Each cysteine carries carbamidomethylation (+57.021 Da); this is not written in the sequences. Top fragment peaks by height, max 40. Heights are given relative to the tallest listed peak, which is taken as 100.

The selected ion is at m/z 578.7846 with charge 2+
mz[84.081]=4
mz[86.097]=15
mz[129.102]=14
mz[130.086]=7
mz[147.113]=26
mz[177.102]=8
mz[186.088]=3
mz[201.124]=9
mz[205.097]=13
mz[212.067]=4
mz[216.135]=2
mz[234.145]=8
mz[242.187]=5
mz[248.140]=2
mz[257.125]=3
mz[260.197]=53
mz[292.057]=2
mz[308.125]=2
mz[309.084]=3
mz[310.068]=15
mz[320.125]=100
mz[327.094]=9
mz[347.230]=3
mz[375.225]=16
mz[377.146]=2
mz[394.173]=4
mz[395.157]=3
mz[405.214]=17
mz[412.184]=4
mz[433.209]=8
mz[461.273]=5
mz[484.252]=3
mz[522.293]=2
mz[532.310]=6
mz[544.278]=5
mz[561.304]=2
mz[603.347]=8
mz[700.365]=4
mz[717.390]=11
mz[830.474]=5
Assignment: FN(deam)GIDSFDIK [90%]
Bond coverage: 6 of 9 | Measured neutral mass: 1155.555 Da
Fragment matches: 84.08 K-NH3 immonium, 86.10 L/I immonium, 129.10 y1-H2O, 130.09 y1-NH3, 147.11 y1, 242.19 y2-H2O, 260.20 y2, 320.13 b3, 375.23 y3, 405.21 a4, 433.21 b4, 522.29 y4

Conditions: The biological source of the sample is Borreliella burgdorferi. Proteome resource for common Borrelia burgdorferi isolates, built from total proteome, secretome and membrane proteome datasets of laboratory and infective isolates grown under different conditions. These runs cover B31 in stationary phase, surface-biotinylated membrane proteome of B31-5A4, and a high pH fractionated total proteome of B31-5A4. Recorded for this sample: run type: fraction series; strain: B31-5A4; extract: total proteome, high pH reversed-phase fractionation; fraction: fraction 9.